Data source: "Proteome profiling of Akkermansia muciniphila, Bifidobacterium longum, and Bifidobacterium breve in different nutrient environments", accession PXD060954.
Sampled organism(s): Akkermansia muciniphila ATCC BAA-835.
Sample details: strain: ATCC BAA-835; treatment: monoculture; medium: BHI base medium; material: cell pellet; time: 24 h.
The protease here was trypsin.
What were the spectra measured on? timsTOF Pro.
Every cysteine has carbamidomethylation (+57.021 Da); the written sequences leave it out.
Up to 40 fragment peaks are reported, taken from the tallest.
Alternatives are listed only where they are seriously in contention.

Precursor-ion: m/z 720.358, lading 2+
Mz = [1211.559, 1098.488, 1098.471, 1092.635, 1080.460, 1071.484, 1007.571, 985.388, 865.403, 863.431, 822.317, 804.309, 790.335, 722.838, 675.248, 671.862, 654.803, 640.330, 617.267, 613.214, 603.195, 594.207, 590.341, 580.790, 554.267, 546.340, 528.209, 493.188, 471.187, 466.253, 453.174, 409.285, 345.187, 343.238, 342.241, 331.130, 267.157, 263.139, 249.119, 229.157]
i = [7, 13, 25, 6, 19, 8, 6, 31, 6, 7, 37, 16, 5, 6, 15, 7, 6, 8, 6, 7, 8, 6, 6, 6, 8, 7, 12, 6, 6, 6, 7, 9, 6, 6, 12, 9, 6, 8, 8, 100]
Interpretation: SQDGTGEFYILPL, near certain, 99%
Formula: C66H98N14O22; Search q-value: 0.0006; Protein: NADH-quinone oxidoreductase subunit N (nuoN, B2ULN7); Residues: 87-99; Taxon: Akkermansia muciniphila; Neutral mass: 1438.701 Da
Ions assigned:
y2 +PL 229.157
y3 +L 342.241
b3 +SQD 331.130
b7 675.248
b8 +F 822.317
b9 +Y 985.388
b10 +I 1098.471
b11 +L 1211.559
b5-H2O 471.187
b6-H2O 528.209
b8-H2O 804.309
b10-H2O 1080.460